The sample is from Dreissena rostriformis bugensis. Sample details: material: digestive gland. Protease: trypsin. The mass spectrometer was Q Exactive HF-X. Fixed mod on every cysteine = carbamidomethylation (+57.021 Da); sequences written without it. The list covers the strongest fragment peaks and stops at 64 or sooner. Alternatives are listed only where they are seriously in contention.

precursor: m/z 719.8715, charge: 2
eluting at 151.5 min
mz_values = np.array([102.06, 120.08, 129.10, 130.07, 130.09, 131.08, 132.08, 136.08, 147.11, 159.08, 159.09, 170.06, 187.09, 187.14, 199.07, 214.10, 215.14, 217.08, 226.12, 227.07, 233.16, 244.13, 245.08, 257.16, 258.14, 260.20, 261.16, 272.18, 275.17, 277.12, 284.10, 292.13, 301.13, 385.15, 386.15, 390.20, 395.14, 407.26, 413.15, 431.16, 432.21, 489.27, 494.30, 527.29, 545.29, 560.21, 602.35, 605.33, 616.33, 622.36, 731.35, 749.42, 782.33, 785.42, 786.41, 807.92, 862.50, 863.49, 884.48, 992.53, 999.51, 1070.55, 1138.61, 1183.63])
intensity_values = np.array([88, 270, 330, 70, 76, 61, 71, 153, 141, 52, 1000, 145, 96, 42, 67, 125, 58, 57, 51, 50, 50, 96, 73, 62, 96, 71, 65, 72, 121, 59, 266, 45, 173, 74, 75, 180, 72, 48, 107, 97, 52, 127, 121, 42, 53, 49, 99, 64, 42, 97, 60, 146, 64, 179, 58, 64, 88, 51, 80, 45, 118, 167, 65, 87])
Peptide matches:
#1 WNFEIFLVDQK, very high
Modifications: none; Theoretical neutral mass: 1437.7293 Da; Precursor error: -0.6 ppm; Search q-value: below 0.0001; Protein: Glutathione peroxidase (DPMN_032322, A0A9D4RHV2); Order not fixed by the main ion series: W1-N2, F3-E4
Identified fragments:
mz,ion
102.06,immonium E
120.08,immonium F
129.10,y(1)-H2O
130.09,y(1)-NH3
147.11,y(1)
159.09,immonium W
233.16,int. IF-CO
257.16,y(2)-H2O
258.14,y(2)-NH3
261.16,int. IF
275.17,y(2)
277.12,int. FE
284.10,b(2)-NH3
301.13,b(2)
390.20,y(3)
489.27,y(4)
560.21,b(4)-NH3
602.35,y(5)
749.42,y(6)
862.50,y(7)
1138.61,y(9)
Further peaks fit a co-eluting peptide: EDWLTSDKLADVYQSFIK, 3+, precursor 720.03. Ions: b(2) 245.08, y(2) 260.20, y(3) 407.26, b(3) 431.16, y(4) 494.30, y(5) 622.36, y(6) 785.42, y(7) 884.48, y(8) 999.51, y(9) 1070.55, y(10) 1183.63